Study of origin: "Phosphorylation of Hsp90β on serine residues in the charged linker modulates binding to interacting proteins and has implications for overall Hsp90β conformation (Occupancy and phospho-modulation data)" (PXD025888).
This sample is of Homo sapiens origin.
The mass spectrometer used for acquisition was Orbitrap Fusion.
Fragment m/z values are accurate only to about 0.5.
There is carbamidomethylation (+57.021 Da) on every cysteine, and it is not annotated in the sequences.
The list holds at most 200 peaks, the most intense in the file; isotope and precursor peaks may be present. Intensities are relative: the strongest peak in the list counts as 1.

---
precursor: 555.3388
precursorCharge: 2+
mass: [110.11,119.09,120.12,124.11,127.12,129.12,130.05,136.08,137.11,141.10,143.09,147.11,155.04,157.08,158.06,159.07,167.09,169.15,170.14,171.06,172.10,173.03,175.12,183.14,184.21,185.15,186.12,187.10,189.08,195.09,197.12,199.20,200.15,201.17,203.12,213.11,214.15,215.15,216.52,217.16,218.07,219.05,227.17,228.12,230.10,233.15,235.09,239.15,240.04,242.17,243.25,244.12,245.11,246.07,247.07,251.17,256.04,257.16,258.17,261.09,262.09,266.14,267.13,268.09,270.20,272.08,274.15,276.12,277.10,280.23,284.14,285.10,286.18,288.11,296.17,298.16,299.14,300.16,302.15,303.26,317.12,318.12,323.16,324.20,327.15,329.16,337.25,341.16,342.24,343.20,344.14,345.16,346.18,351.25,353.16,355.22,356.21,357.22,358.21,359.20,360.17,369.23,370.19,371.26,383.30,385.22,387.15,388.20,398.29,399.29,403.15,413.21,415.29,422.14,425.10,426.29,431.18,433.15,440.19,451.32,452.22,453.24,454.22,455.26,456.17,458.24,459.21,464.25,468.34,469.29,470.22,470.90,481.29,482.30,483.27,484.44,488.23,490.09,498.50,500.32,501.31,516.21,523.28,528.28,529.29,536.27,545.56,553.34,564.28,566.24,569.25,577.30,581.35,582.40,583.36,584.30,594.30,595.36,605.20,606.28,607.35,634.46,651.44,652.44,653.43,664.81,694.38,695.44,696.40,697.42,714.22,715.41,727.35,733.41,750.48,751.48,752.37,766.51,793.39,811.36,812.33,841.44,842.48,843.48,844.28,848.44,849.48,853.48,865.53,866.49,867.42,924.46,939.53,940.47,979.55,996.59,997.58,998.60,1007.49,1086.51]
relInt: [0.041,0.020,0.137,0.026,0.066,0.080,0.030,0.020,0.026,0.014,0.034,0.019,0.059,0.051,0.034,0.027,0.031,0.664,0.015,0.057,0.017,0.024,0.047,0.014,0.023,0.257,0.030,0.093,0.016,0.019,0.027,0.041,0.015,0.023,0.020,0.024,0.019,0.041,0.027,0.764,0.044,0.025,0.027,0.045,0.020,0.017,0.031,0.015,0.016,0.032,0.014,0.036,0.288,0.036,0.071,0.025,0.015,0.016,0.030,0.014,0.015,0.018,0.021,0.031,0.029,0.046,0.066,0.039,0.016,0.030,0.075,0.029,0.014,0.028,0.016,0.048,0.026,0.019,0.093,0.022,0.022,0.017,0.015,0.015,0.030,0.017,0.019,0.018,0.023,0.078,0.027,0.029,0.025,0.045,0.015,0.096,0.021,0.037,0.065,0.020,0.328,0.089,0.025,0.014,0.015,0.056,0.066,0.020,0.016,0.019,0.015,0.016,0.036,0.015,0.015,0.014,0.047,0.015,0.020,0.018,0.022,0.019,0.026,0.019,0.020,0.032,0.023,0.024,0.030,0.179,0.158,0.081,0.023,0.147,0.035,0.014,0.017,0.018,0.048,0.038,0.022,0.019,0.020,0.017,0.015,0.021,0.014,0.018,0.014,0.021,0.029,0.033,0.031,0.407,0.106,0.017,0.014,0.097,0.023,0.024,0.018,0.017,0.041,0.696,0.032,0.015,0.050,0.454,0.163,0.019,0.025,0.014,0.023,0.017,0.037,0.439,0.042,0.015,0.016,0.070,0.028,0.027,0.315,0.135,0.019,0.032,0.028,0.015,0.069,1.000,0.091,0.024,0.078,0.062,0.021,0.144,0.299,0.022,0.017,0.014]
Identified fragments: 185.15 = y1 +R(+10.01), 284.14 = y2 +V, 355.22 = y3 +A, 469.29 = y4 +N, 582.40 = y5 +L, 695.44 = y6 +L, 842.48 = y7 +F, 939.53 = y8 +P, 996.59 = y9 +G, 171.06 = b2 +LG, 268.09 = b3 +P, 415.29 = b4 +F, 167.09 = y1-H2O, 267.13 = y2-NH3, 452.22 = y4-NH3, 979.55 = y9-NH3, 143.09 = a2, 120.12 = immonium F, 356.21 = y3 isotope, 583.36 = y5 isotope, 696.40 = y6 isotope, 843.48 = y7 isotope
Best candidate: LGPFLLNAVR(+10.01) 0.99
Molecular formula: C46[13C]6H86N10[15N]4O12
Backbone bonds with an ion: 9 of 9
From protein: TRPM8 channel-associated factor 1 (TCAF1, Q9Y4C2)
Location: 282-291
Taxon: Homo sapiens